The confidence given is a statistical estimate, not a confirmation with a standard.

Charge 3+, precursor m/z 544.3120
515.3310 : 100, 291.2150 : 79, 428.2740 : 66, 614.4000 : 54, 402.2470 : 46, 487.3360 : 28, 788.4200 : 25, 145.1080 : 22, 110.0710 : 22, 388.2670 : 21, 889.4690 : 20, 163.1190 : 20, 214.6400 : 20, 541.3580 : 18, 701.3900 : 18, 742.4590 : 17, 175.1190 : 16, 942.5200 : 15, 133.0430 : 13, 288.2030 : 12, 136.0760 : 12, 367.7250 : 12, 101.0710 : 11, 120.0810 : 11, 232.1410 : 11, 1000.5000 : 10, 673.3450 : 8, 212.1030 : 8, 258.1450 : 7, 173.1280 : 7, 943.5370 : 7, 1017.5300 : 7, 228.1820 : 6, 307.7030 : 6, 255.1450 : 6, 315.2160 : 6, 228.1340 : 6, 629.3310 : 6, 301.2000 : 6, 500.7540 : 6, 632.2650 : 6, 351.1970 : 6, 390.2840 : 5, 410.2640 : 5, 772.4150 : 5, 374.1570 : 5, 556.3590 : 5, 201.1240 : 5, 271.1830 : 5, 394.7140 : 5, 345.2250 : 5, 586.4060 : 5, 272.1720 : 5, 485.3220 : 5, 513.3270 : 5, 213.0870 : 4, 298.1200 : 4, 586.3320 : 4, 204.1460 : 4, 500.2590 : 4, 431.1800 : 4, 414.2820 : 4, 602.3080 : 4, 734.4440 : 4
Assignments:
291.2150 → y1
428.2740 → y2
214.6400 → y2^2+
541.3580 → y3
271.1830 → y3^2+
701.3900 → y4
351.1970 → y4^2+
788.4200 → y5
394.7140 → y5^2+
889.4690 → y6
1017.5300 → y7
232.1410 → b1
345.2250 → b2
402.2470 → b3
515.3310 → b4
614.4000 → b5
742.4590 → b6
410.2640 → y2-H2O
1000.5000 → y7-NH3
500.2590 → y7-H2O^2+
500.7540 → y7-NH3^2+
204.1460 → a1
487.3360 → a4
586.4060 → a5
228.1340 → VQ internal
101.0710 → Q immonium
110.0710 → H immonium
133.0430 → C(cam) immonium
145.1080 → tag ion
Possible peptides:
#1 [iTRAQ4plex]-SLGLVQTSC[Carbamidomethyl]LHK[iTRAQ4plex] 0.99
PTMs: an iTRAQ 4-plex tag on the N-terminus, carbamidomethylation on C9 and an iTRAQ 4-plex tag on K12
Monoisotopic mass: 1629.9116 Da
Precursor mass error: +1.6 ppm
Share of listed intensity explained: 70%
Cleavages seen: 11 of 11
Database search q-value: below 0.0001
Protein's organism: Mus musculus
Neutral mass: 1629.914 Da
Order not fixed by the main ion series: none

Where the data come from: The analysed material came from Mus musculus. Sample details: material: sperm; itraq mix: Cmtm4 knockout and wild type. The proteins had been digested by trypsin. Measured on Q Exactive.